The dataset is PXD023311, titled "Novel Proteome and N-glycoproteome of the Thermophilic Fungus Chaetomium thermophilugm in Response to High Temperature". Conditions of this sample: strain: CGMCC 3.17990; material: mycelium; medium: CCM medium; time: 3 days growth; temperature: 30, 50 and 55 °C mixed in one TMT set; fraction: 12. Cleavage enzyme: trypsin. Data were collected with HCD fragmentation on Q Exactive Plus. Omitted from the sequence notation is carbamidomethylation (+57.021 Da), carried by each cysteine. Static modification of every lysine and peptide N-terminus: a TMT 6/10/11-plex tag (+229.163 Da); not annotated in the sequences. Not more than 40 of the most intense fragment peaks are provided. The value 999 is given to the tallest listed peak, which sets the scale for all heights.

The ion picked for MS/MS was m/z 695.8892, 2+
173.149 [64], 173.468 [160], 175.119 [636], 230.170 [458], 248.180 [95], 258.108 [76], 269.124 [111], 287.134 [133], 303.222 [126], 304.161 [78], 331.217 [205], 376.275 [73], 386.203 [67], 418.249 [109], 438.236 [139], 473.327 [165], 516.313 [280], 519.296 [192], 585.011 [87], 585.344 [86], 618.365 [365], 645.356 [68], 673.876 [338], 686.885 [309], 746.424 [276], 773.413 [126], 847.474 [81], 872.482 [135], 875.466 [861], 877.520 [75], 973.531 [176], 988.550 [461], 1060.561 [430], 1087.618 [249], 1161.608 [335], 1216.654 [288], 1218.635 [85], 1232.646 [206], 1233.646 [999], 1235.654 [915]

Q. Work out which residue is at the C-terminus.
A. It is arginine (R).

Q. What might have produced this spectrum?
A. TSTVQELVER
Posterior probability: 99%

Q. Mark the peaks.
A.
175.119	y1
230.170	cleaved tag
258.108	QE internal
287.134	y2-NH3
303.222	a1
304.161	y2
331.217	b1
386.203	y3-NH3
418.249	b2
516.313	y4
519.296	b3
618.365	b4
645.356	y5
686.885	prec-H2O²⁺
746.424	b5
773.413	y6
847.474	a6
872.482	y7
875.466	b6
973.531	y8
988.550	b7
1060.561	y9
1087.618	b8
1216.654	b9